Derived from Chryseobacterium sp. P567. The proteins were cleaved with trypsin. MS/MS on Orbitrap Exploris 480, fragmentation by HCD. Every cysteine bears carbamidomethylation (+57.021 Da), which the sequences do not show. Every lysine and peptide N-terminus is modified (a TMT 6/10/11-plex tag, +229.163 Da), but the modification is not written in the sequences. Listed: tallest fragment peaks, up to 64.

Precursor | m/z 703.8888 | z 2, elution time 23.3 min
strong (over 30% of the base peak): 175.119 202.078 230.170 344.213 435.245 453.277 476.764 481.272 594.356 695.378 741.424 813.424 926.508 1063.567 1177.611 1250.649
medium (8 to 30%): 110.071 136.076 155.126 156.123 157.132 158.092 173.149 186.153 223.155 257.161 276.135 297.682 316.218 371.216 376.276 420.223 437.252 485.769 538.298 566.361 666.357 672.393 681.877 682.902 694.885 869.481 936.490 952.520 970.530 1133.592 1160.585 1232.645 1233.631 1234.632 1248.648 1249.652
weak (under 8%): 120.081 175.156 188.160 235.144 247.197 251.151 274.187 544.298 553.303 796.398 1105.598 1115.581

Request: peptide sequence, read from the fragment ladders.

The precursor sits at m/z 703.8888 with charge 2+, so the neutral mass is 1405.763 Da.

Start at 19.018 (water plus a proton) and follow the y series from the C-terminus:
y1 175.119: +156.101 = R
y2 274.187: +99.068 = V
y3 437.252: +163.065 = Y
y4 538.298: +101.046 = T
y5 666.357: +128.059 = Q
y6 813.424: +147.067 = F
y7 926.508: +113.084 = L/I
y8 1063.567: +137.059 = H
MH+ minus the last y ion: 343.20 = N with the terminal +229.16

Starting from a proton (1.007), the b series reads from the N-terminus:
b1 344.213: +343.206 = N with the terminal +229.16
b2 481.272: +137.059 = H
b3 594.356: +113.084 = L/I
b4 741.424: +147.068 = F
b5 869.481: +128.057 = Q
b6 970.530: +101.049 = T
b7 1133.592: +163.062 = Y
The whole peptide (MH+ - H2O) lies 255.17 above the last b ion, matching a gap, perhaps R + V

The sequence assigned to this spectrum is NHIFQTYVR, and its computed mass is 1405.767 Da. The mass differences alone cannot distinguish L from I.

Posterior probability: 0.99
Matched peaks: {"y1": 175.119, "y2": 274.187, "y3": 437.252, "y4": 538.298, "y5": 666.357, "y6": 813.424, "y7": 926.508, "y8": 1063.567, "b1": 344.213, "b2": 481.272, "b3": 594.356, "b4": 741.424, "b4++": 371.216, "b5": 869.481, "b5++": 435.245, "b6": 970.530, "b6++": 485.769, "b7": 1133.592, "y1-NH3": 158.092, "y2-NH3": 257.161, "y3-NH3": 420.223, "y6-NH3": 796.398, "b6-H2O": 952.520, "b6-H2O++": 476.764, "b7-H2O": 1115.581, "a1": 316.218, "a2": 453.277, "a3": 566.361, "a7": 1105.598, "precursor-H2O++": 694.885, "precursor-NH3++": 695.378, "internal HI-CO": 223.155, "internal HI": 251.151, "internal FQ": 276.135, "H immonium": 110.071, "F immonium": 120.081, "Y immonium": 136.076, "whole tag": 230.170}